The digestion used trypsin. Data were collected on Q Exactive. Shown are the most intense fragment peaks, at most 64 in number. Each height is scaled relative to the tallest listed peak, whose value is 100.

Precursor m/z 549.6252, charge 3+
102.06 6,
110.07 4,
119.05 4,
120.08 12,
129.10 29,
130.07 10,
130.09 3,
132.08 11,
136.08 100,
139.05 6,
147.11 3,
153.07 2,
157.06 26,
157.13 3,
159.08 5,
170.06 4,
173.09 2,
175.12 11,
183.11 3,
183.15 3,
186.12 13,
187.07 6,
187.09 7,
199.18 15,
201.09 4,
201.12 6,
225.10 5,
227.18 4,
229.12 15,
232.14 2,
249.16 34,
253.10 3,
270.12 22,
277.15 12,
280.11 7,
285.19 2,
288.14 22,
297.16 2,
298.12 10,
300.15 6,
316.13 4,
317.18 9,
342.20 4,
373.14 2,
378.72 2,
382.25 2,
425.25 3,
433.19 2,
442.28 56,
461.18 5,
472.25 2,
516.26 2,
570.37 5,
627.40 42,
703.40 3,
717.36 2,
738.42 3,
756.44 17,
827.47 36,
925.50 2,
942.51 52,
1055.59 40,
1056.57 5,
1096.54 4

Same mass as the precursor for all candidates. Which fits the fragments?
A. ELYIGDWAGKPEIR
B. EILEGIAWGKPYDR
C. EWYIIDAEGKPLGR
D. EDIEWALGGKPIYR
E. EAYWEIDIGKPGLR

EWYIIDAEGKPLGR, labeled C.

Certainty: very strong
Peak identities: y1 (175.12), y2 (232.14), y4 (442.28), y5 (570.37), y6 (627.40), y7 (756.44), y7++ (378.72), y8 (827.47), y9 (942.51), y10 (1055.59), b2 (316.13), y4-NH3 (425.25), y7-H2O (738.42), b2-H2O (298.12), b3-H2O (461.18), a1 (102.06), a2 (288.14), int. DA-CO (159.08), int. AE-CO (173.09), int. GK (186.12), int. DA (187.07), int. II-CO (199.18), int. AE (201.09), int. ID-CO (201.12), int. II (227.18), int. ID (229.12), int. YI-CO (249.16), int. YI (277.15), int. IDA (300.15), int. IID (342.20), int. DAEG (373.14), imm Y (136.08)